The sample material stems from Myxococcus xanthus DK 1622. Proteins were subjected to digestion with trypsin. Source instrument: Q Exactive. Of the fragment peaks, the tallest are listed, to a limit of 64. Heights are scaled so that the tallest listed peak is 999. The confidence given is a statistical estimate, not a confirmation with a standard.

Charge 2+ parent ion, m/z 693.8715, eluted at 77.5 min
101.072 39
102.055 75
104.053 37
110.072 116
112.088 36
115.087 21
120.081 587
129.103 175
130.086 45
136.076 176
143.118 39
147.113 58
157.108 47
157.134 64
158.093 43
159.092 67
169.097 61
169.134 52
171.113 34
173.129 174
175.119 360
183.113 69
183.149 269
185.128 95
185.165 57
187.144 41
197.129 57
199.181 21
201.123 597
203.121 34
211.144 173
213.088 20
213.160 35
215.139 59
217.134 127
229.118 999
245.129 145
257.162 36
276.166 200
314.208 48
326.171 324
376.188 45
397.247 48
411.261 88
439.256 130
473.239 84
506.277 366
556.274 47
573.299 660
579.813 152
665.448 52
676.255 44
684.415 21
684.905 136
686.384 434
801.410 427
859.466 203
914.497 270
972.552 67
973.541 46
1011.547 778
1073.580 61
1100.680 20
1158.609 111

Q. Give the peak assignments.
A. y1 at 175.119, y2 at 276.166, y5 at 573.299, y6 at 686.384, y7 at 801.410, y8 at 914.497, y9 at 1011.547, y9++ at 506.277, y10 at 1158.609, y10++ at 579.813, b2 at 229.118, b3 at 376.188, b4 at 473.239, y1-H2O at 157.108, y1-NH3 at 158.093, y5-NH3 at 556.274, a2 at 201.123, int(PA) at 169.097, int(PL-CO) at 183.149, int(PL) at 211.144, int(FP-CO) at 217.134, int(FP) at 245.129, int(PLD) at 326.171, int(PLDL) at 439.256, Imm-E at 102.055, Imm-R-NH3 at 112.088, Imm-F at 120.081

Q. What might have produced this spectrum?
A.
1. VEFPLDLPAETR (90%)